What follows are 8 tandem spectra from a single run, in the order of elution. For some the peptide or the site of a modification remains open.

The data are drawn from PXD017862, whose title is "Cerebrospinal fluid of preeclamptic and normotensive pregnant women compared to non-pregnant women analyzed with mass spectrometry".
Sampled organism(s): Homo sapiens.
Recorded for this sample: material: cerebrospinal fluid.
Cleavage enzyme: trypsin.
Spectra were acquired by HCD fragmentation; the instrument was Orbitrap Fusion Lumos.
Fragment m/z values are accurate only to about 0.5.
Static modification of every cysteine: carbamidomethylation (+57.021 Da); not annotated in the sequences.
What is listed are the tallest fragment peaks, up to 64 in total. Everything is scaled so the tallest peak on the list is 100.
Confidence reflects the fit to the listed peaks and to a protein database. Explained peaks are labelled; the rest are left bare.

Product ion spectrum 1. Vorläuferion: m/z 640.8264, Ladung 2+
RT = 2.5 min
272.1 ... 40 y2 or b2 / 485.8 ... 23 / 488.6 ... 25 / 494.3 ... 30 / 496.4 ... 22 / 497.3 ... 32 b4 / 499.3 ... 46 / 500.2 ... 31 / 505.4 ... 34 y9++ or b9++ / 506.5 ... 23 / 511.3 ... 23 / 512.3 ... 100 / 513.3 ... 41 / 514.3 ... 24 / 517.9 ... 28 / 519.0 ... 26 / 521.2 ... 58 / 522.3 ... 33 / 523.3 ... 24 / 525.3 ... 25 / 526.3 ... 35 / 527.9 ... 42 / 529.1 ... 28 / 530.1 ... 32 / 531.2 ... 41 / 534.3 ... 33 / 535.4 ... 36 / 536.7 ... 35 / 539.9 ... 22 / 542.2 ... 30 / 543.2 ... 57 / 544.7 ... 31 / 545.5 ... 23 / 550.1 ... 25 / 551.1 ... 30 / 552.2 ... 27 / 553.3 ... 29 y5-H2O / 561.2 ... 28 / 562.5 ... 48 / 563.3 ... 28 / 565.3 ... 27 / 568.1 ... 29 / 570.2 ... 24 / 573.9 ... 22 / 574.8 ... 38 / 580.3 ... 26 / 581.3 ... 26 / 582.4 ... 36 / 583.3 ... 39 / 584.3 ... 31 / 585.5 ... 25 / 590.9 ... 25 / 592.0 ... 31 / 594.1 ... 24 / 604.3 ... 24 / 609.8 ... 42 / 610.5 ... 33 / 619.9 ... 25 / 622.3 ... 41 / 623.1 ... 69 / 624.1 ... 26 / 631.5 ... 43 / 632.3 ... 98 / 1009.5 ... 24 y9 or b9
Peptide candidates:
  RDPQGRPDSPR 25%

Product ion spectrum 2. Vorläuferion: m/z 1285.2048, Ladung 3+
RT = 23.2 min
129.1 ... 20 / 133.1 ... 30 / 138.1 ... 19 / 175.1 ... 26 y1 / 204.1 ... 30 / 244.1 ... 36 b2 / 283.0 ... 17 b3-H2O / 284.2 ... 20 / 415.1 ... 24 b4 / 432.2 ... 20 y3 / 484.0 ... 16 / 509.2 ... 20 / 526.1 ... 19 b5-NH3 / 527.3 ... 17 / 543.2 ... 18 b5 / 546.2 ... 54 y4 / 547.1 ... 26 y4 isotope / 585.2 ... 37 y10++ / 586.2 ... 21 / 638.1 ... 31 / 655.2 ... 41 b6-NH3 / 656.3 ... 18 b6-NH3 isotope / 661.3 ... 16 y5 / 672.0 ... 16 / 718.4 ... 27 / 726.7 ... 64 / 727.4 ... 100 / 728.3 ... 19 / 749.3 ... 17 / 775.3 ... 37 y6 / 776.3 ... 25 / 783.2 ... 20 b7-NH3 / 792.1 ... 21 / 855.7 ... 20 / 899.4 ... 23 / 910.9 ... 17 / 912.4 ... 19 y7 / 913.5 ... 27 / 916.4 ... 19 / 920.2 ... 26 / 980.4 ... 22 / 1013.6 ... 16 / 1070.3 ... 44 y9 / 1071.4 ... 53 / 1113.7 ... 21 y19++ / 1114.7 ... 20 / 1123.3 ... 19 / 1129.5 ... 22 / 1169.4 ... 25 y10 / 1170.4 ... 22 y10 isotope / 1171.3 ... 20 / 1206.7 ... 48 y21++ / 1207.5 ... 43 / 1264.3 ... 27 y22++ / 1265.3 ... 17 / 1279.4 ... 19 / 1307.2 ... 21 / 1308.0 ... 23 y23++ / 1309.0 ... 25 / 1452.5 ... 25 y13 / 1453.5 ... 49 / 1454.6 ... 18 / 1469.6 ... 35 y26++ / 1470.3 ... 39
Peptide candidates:
  DQGNQEQDPNISN(+0.98)GEEEEEKEPGEVGTHNDNQER with an M+1 precursor 60%
  DQGNQEQ(+0.98)DPNISNGEEEEEKEPGEVGTHNDNQER with an M+1 precursor 15%
  DQGNQEQ(+0.98)DPNISN(+0.98)GEEEEEKEPGEVGTHNDNQER 5%

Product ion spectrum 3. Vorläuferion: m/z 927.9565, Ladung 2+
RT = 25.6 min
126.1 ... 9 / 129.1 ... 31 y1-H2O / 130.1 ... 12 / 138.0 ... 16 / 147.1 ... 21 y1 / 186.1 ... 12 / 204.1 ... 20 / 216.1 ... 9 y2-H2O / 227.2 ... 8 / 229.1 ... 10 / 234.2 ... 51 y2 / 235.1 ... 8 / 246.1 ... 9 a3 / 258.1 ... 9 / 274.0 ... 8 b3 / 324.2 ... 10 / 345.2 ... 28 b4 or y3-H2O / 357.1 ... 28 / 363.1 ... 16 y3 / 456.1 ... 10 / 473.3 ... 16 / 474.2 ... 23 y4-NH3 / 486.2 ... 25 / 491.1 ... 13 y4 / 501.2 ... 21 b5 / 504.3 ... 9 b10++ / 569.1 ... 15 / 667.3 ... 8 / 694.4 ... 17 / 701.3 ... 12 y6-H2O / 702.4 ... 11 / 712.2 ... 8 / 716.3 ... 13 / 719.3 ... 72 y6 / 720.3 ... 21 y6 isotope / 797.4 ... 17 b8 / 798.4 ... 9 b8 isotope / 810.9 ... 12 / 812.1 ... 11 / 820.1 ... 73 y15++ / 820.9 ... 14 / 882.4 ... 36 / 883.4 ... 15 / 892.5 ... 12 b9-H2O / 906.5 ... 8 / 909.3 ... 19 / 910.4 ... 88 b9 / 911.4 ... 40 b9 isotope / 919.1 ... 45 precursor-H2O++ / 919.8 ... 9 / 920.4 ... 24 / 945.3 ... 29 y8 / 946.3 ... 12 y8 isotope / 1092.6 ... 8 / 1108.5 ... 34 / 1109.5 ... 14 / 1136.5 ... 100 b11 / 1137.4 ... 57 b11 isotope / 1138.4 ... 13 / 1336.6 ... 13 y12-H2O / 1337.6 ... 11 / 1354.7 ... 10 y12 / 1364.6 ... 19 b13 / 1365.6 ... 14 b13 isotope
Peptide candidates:
  TDGARPQALPEPMQESK 99%
Matched intensity: 64%; Order not fixed by the main ion series: T1-D2, A4-R5, P6-A8, P12-M13

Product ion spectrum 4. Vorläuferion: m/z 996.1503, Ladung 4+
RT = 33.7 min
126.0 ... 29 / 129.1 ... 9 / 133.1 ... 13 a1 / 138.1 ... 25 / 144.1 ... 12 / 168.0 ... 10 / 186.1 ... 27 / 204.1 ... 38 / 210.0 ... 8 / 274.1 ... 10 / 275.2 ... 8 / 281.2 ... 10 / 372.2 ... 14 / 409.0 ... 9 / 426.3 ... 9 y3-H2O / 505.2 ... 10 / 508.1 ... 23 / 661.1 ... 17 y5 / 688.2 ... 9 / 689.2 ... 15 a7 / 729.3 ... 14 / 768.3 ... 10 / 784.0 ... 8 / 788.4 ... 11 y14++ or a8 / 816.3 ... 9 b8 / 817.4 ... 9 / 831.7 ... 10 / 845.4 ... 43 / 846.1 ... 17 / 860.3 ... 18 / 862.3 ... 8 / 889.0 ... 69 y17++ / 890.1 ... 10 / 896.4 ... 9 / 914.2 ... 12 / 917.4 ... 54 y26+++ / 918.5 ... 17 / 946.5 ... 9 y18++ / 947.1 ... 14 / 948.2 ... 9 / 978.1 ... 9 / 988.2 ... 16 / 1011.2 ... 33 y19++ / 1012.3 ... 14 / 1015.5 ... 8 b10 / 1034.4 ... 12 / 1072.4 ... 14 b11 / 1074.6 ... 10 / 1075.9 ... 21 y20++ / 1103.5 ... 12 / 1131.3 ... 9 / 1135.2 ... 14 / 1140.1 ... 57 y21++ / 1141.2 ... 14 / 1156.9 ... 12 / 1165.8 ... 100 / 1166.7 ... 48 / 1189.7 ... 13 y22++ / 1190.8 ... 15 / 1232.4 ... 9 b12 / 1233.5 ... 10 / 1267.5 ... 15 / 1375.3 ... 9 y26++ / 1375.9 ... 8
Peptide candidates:
  CPGCGQGVQAGCPGGCVEEEDGGSPAEGCAEAEGCLRR with an M+1 precursor 90%
Matched intensity: 32%; Order not fixed by the main ion series: C1-V8, Q9-A10, P13-C16, G22-E33, G34-R38

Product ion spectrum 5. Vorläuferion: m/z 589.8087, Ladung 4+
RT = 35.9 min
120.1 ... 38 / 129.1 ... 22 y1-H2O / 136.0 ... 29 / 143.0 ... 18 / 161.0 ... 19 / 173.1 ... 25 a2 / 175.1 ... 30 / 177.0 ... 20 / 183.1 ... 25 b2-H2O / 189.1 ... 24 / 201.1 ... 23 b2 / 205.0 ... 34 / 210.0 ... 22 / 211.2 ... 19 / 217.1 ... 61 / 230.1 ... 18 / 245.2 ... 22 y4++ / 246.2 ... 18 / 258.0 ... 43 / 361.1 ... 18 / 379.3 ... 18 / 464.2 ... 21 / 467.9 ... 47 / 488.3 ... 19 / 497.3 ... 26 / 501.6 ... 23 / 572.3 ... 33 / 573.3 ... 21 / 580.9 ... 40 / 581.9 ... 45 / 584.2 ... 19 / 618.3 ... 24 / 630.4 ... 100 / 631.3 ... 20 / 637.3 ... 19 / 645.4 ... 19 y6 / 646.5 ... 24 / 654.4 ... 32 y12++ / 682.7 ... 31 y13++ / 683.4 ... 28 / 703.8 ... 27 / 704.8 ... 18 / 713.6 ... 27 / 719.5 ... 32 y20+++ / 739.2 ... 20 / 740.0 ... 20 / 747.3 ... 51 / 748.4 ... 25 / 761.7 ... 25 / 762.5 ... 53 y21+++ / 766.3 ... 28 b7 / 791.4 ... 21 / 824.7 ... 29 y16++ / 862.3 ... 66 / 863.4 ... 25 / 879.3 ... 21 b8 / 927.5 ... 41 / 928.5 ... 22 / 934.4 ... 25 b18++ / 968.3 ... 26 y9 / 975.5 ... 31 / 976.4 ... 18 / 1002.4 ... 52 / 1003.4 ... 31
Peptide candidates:
  AEEEHLGILGPQ(+0.98)LHADVGDKVK 85%
Matched intensity: 22%; Order not fixed by the main ion series: E3-L6, P11-L13, H14-D16, V17-G18, D19-K22

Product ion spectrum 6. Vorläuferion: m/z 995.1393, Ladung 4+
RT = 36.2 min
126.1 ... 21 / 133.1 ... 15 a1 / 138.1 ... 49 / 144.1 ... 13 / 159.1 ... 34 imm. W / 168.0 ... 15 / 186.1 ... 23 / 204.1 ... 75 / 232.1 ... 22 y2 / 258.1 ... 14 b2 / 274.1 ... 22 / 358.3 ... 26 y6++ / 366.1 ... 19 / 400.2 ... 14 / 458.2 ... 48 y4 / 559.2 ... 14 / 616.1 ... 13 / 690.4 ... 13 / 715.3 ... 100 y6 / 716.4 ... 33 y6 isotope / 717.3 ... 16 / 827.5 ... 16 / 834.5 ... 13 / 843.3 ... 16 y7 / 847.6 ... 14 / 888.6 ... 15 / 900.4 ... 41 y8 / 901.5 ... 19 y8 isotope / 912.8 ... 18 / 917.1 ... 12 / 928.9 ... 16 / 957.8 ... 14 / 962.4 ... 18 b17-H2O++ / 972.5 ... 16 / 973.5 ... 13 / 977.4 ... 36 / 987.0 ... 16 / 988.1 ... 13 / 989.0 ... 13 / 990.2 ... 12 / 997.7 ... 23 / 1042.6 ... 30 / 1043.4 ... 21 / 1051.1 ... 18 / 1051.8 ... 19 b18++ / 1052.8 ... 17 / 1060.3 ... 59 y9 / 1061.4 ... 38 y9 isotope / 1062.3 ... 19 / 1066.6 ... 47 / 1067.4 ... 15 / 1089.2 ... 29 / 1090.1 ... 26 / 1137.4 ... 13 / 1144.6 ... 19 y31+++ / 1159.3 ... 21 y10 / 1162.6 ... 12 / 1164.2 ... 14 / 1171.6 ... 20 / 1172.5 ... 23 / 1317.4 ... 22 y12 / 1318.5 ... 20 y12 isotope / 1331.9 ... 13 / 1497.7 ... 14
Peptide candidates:
  CPCQN(+0.98)GGVCHHVTGECSCPSGWMGTVCGQPCPEGR with an M+1 precursor 70%
  CPCQNGGVCHHVTGECSCPSGWMGTVCGQPCPEGR with an M+2 precursor 15%

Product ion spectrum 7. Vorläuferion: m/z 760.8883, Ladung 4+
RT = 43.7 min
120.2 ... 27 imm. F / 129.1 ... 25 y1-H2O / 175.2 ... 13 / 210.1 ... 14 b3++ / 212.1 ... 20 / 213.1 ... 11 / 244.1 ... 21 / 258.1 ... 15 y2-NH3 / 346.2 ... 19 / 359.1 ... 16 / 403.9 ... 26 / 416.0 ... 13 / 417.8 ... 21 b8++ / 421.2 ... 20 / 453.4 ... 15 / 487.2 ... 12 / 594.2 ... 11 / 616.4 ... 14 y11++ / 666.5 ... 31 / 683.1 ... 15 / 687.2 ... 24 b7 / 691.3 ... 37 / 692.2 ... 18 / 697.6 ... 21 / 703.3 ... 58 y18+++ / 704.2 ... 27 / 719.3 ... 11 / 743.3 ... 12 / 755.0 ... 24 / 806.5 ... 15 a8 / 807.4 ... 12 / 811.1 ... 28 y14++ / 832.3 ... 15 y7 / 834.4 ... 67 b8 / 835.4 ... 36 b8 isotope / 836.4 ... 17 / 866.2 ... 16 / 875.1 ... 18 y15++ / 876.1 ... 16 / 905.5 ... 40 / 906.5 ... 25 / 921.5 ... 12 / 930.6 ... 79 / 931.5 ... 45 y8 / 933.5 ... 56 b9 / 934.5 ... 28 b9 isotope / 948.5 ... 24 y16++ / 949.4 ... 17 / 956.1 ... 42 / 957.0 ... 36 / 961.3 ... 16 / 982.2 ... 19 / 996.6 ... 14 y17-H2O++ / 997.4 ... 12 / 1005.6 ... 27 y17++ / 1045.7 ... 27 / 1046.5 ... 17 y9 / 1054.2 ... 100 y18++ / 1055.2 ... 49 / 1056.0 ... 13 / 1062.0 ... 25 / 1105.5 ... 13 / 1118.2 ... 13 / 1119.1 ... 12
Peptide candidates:
  YVRPGGGFVPNFQLFEKGDVNGEKEQK with an M+1 precursor 90%
Matched intensity: 43%; Order not fixed by the main ion series: Y1-R3, P4-G7, L14-E16, K17-G18, N21-K27

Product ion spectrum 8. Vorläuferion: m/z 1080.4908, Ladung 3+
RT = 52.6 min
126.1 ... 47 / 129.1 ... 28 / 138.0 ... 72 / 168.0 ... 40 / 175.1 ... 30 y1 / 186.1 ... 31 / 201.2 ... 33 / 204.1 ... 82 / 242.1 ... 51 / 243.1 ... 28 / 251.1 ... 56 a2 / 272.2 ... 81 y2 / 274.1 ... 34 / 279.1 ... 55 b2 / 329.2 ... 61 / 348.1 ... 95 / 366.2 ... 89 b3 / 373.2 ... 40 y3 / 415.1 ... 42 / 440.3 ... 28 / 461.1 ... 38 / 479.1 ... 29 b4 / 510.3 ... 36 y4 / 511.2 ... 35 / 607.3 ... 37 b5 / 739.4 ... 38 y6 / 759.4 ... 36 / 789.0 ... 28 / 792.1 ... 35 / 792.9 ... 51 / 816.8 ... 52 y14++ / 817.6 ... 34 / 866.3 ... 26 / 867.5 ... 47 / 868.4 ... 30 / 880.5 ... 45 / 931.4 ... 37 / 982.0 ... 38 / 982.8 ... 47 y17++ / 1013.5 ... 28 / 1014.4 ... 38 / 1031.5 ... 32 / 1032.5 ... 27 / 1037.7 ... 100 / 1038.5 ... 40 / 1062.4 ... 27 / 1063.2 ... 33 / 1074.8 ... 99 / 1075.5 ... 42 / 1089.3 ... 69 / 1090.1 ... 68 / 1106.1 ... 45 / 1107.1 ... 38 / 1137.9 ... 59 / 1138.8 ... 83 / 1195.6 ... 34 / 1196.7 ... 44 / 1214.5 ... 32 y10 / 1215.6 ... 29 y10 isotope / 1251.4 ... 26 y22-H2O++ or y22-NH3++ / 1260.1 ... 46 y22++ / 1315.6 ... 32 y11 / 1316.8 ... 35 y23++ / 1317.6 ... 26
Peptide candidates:
  DYSLQIQNVDVTDDGPYTCSVQ(+0.98)TQHTPR with an M+1 precursor 45%
  DYSLQIQN(+0.98)VDVTDDGPYTCSVQTQHTPR with an M+1 precursor 40%